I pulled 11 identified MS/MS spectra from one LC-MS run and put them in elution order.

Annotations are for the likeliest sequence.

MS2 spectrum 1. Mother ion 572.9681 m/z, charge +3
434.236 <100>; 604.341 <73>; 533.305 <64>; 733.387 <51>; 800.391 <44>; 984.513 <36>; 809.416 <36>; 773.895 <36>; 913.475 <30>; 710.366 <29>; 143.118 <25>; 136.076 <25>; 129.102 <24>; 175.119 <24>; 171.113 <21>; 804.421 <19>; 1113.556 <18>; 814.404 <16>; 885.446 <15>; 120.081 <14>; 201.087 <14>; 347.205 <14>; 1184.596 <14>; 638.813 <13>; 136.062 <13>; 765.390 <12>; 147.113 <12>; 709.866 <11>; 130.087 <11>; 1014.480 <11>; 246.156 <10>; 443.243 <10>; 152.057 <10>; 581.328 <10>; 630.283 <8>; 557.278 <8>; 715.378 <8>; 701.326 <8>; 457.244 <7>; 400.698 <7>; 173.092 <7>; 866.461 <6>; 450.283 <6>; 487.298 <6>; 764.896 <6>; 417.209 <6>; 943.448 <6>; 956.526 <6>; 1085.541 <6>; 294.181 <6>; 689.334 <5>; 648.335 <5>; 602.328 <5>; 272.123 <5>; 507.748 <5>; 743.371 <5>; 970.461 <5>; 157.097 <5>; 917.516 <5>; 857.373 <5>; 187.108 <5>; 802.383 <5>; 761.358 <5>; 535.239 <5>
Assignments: y1 +R 175.12; y2 +A 246.16; y3 +T 347.21; y4 +S 434.24; y5 +V 533.31; y6 +A 604.34; y7 +E 733.39; y8 +A 804.42; y9 +L 917.52; y13^2 709.87; y14^2 +Q 773.90; y15^2 +A 809.42; b2 +VA 171.11; b7 800.39; b7^2 400.70; b8 +L 913.48; b8^2 457.24; b9 +A 984.51; b10 +E 1113.56; b10^2 557.28; b11 +A 1184.60; y4-17 417.21; y7-18 715.38; y14-18^2 764.90; y14-17^2 765.39; a2 143.12; internal TA 173.09; internal VS 187.11; internal AE 201.09; internal AEA 272.12
Best hit: VAQTREDLAEAVSTAR
Posterior probability: 99%
Close rivals: n/a
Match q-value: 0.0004

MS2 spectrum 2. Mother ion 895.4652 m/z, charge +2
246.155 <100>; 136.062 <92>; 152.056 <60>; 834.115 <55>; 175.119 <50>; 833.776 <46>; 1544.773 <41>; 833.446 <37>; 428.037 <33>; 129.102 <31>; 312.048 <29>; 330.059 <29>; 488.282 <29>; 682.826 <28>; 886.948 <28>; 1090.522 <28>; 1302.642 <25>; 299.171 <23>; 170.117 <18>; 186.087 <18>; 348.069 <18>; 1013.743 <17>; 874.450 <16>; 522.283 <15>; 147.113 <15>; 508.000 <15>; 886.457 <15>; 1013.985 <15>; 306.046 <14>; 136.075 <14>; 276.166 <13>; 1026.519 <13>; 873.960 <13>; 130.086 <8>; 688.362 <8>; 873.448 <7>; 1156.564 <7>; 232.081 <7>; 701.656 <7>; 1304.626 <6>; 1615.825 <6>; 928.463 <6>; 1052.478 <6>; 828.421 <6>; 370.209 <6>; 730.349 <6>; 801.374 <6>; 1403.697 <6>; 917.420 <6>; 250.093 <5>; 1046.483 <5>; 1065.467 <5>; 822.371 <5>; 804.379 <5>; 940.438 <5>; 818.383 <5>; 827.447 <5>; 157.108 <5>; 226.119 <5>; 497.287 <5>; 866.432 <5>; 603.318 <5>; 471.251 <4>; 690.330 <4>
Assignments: y1 +R 175.12; y2 +A 246.16; y4 +IE 488.28; y6 +AE 688.36; y9^2 +AQR 522.28; b2 +AN 186.09; b3 +L 299.17; b4 +A 370.21; b5 +T 471.25; b12 1302.64; b14 +IE 1544.77; y1-18 157.11; y12-17 1403.70; b8-17 801.37; b11-17 1156.56; p-18^2 886.46; p-17^2 886.95
Best hit: ANLATFEAQRAEIEAR
Posterior probability: 99%
Close rivals: n/a
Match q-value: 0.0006

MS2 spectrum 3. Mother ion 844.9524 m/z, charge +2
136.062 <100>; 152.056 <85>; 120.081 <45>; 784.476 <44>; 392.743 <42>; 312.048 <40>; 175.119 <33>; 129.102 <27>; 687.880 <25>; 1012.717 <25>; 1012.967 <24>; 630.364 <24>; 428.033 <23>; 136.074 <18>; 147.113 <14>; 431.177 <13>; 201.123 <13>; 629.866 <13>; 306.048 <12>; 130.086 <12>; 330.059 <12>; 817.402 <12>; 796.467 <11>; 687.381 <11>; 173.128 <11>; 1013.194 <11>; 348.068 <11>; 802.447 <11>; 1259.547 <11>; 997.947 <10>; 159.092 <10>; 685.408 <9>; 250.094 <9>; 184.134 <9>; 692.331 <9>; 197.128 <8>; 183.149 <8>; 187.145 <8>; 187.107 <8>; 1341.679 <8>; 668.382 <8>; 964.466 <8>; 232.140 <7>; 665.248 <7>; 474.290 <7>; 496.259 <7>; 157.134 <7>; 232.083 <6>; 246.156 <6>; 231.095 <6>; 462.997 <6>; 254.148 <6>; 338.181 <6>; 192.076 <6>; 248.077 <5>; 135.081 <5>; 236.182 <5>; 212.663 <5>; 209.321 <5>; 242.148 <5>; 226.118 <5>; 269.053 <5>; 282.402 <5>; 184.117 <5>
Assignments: y1 +R 175.12; y6 685.41; y7 +V 784.48; y7^2 392.74; y11^2 629.87; y12^2 +D 687.38; b2 +SI 201.12; b4 +DD 431.18; y6-17 668.38; a2 173.13; immonium F 120.08
Best hit: SIDDLFVDVPVSARR
Posterior probability: 90%
Close rivals: n/a
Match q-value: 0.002

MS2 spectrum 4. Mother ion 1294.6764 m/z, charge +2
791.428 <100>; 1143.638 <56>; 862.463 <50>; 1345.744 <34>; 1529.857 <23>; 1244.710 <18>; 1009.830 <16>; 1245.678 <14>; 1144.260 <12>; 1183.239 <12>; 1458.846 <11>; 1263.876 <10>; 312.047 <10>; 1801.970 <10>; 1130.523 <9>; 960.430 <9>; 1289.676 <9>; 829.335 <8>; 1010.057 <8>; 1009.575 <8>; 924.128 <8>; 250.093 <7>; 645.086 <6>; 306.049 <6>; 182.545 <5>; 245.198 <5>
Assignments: y7 791.43; y8 +A 862.46; y11 +PAL 1143.64; y12 +T 1244.71; y13 +T 1345.74; y14 +L 1458.85; y15 +A 1529.86; b11 960.43; b13 +VA 1130.52
Best hit: VLASGSSADGDVALTTPALAPGDYVLK
Posterior probability: 90%
Close rivals: n/a
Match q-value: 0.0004

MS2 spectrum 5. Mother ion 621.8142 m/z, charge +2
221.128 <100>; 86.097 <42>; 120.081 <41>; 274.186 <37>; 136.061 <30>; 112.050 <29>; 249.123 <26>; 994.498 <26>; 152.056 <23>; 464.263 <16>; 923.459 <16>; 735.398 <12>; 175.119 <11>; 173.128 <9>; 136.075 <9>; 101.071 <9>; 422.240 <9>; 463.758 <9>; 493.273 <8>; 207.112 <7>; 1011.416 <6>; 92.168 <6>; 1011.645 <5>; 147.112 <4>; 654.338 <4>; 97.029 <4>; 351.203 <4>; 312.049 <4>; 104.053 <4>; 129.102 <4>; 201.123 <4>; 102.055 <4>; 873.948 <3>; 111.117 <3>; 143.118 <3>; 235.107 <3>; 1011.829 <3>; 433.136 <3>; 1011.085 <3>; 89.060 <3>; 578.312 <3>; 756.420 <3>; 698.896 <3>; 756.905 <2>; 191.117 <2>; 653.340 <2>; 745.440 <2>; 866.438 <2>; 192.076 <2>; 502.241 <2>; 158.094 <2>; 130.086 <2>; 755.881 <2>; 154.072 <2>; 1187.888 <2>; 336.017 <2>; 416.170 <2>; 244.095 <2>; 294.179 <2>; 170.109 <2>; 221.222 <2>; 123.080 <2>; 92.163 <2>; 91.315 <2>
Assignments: y1 +K 147.11; y2 +F 294.18; y3 +G 351.20; y4 +A 422.24; y5 +A 493.27; y7 +IE 735.40; y8 +M 866.44; y9 +G 923.46; y10 +A 994.50; b2 +TF 249.12; y1-18 129.10; y1-17 130.09; a2 221.13; immonium L/I 86.10; immonium E 102.06; immonium M 104.05; immonium F 120.08
Best hit: TFAGMIEAAGFK
Posterior probability: 99%
Close rivals: n/a
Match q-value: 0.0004

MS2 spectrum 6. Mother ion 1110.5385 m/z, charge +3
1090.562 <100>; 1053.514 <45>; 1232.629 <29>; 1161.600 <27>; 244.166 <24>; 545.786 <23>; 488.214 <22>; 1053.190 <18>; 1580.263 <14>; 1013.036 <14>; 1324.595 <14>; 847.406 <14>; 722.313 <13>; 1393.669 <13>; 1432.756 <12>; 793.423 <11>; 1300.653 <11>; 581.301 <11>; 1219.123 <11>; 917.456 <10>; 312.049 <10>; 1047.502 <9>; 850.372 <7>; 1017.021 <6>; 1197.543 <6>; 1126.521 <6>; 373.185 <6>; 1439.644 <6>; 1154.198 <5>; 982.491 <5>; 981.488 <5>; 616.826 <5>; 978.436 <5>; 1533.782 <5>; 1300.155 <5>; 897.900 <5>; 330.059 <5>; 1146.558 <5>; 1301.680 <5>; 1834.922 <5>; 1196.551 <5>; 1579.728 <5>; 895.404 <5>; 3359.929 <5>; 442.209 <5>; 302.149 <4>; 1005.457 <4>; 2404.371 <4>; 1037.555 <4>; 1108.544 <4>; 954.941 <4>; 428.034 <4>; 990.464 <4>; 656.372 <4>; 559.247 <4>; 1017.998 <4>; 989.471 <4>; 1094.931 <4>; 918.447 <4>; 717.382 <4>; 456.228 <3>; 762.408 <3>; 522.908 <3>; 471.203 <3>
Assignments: y2 +PK 244.17; y7 656.37; y8 +H 793.42; y11 +PAE 1090.56; y11^2 545.79; y12 +A 1161.60; y12^2 581.30; y13 +A 1232.63; y13^2 616.83; y15 +SL 1432.76; y16 +T 1533.78; y19^2 +GGW 917.46; y20^2 +Q 981.49; y21^2 +A 1017.02; y25^2 1300.16; b5-18 456.23; internal PGF 302.15; internal APGF 373.19; internal PGFAD 488.21; internal PGFADA 559.25; y25^2+i 1300.65
Best hit: TAPGFADAYQQFAQGGWTSLAAPAEHGGQGLPK
Posterior probability: 90%
Close rivals: n/a
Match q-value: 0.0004

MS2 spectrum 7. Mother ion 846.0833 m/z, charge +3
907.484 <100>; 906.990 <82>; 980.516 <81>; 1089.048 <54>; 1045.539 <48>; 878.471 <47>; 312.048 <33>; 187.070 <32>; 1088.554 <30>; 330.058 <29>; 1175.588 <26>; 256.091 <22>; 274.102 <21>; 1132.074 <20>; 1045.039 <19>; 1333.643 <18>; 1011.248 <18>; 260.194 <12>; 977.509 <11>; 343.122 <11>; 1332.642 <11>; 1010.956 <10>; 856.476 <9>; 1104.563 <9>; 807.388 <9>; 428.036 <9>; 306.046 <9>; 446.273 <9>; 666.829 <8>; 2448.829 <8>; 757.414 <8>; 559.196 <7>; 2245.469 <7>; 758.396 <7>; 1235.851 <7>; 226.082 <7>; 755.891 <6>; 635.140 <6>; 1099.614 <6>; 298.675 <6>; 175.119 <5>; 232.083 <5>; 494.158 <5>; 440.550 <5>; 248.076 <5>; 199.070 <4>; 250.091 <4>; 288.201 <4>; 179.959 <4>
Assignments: y2 +IK 260.19; y3 +W 446.27; y8 977.51; y15^2 878.47; y16^2 +G 906.99; y17^2 +F 980.52; y18^2 +E 1045.04; y19^2 +S 1088.55; y20^2 +S 1132.07; y21^2 +S 1175.59; b2 +DA 187.07; b3 +S 274.10; b3-18 256.09; b4-18 343.12; b6-18 559.20; y16^2+i 907.48; y19^2+i 1089.05
Best hit: DASSSEFGPTERPVVGIMTEWIK
Posterior probability: 90%
Close rivals: n/a
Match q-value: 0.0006

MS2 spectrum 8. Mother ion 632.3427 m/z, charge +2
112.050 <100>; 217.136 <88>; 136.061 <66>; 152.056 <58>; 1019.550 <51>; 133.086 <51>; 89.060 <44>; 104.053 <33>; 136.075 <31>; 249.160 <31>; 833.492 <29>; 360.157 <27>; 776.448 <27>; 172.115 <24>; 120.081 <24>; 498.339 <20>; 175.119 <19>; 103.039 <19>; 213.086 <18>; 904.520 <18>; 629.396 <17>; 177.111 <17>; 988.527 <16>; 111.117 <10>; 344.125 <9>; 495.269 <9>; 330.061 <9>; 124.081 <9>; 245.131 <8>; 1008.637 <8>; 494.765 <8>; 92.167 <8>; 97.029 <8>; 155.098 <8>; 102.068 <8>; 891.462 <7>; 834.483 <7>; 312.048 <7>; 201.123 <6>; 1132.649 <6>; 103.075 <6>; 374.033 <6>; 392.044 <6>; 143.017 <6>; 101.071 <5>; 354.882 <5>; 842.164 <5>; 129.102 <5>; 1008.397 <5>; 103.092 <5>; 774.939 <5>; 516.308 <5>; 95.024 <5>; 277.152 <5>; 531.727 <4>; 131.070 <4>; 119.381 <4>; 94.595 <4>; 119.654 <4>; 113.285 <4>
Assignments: y1 +R 175.12; y4 +ELV 516.31; y5 +L 629.40; y7 +GF 833.49; y8 +A 904.52; y9 +D 1019.55; b2 +ML 245.13; b3 +D 360.16; a2 217.14; immonium M 104.05; immonium F 120.08
Best hit: MLDAGFLELVR
Posterior probability: 99%
Close rivals: n/a
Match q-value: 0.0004

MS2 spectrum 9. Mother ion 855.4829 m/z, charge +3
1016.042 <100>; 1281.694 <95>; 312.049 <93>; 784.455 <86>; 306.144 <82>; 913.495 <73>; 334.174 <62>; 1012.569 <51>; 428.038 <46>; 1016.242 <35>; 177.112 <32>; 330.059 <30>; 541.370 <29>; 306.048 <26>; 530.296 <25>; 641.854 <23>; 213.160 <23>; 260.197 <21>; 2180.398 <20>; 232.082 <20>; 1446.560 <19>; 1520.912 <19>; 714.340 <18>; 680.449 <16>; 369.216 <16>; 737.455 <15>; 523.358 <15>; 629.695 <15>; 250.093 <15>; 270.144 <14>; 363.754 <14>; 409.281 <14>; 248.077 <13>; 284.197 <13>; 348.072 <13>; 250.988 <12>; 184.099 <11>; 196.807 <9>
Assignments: y2 +LK 260.20; y5 +PAI 541.37; y8 +GGE 784.46; y9 +E 913.50; y10 +V 1012.57; y13 +PTA 1281.69; b3 +SAF 306.14; internal APT 270.14; internal VLA 284.20
Best hit: SAFVGSGPLLVLAAPTAVEGGEPAILK
Posterior probability: 90%
Close rivals: n/a
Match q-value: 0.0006

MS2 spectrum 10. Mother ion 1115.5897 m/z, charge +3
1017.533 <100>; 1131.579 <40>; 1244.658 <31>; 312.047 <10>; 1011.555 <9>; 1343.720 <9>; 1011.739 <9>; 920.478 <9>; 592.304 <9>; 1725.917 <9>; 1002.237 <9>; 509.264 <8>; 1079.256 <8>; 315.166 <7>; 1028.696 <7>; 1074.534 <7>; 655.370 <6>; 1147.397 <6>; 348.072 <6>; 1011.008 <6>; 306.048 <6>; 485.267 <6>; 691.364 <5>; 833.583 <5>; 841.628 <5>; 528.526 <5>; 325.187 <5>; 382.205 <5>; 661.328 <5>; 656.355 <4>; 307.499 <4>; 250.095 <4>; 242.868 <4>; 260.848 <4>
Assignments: y5 592.30; y6 +V 691.36; y9 +GAT 920.48; y10 +P 1017.53; y10^2 509.26; y11 +N 1131.58; y12 +L 1244.66; y13 +V 1343.72; b3 +VTN 315.17; b5 +VA 485.27; b7 +GI 655.37; internal PVQ 325.19; internal GPVQ 382.21
Best hit: VTNVAGIDVYDVNFLGPVQVLNPGATVSQTTR
Posterior probability: 90%
Close rivals: n/a
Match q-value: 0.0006

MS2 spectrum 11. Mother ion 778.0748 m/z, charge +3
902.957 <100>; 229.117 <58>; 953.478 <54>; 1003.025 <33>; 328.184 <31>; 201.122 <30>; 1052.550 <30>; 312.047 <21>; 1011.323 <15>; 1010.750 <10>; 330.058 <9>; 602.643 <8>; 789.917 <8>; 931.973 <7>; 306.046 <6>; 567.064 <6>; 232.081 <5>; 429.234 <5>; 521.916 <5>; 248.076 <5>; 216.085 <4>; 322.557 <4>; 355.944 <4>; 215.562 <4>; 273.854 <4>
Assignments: y14^2 789.92; y16^2 +PE 902.96; y17^2 +T 953.48; y19^2 +VV 1052.55; b2 +VE 229.12; b3 +V 328.18; a2 201.12; internal EVVT 429.23
Best hit: VEVVTPEEYLGSVIGDLNSRR
Posterior probability: 90%
Close rivals: n/a
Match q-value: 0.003

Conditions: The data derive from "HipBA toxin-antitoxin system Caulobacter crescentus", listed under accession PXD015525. The sample was prepared from Caulobacter vibrioides NA1000. Cells lysed by pressure disruption, TCA/acetone protein precipitation, Lys-C/trypsin digestion, SCX fractionation, Fe-IMAC phosphopeptide enrichment; nano-LC C18 reversed phase, Q Exactive data-dependent MS/MS, positive mode. Recorded for this sample: strain: NA1000; material: cells; genotype: wild type; time: exponential phase; medium: PYE; extract: SCX fraction, IMAC phosphopeptide enrichment. Proteins were proteolysed with trypsin. Mass spectrometer: Q Exactive. Fragmentation method: HCD.